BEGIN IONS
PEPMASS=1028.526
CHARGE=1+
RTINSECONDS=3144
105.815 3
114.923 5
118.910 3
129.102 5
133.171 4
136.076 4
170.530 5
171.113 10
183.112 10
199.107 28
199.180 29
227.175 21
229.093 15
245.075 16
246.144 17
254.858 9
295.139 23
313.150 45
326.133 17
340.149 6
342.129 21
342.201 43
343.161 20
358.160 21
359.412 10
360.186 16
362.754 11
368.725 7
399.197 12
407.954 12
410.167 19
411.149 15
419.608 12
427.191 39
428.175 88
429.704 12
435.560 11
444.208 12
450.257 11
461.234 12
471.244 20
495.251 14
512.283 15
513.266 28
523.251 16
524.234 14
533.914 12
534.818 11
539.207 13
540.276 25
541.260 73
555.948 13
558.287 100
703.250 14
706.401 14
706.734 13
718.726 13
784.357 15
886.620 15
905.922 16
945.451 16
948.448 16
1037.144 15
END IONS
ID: ILDEPTNNL (prob. 99%)
Modified residues: none | Calculated mass: 1027.5186 Da | Explained intensity: 44% | Cleavages seen: 6 of 8 | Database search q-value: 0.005 | Neutral mass: 1027.519 Da | Order taken from the database: N8-L9
Fragment assignments:
mz,ion
199.180,a2
227.175,b2
246.144,y2
295.139,int PTN-H2O
313.150,int PTN
340.149,int LDE-H2O
342.129,int DEP
342.201,b3
358.160,int LDE
360.186,y3
427.191,int PTNN
444.208,y4-NH3
461.234,y4
471.244,b4
540.276,y5-H2O
541.260,y5-NH3
558.287,y5

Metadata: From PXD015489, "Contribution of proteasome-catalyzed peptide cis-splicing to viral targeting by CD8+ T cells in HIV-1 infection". organism=Homo sapiens. Conditions of this sample: strain: C8166; material: T cell line cells; treatment: HIV-1 IIIB infection; extract: HLA class I-bound peptides (W6/32 immunoprecipitation). Protease: none. Run on Orbitrap Fusion Lumos.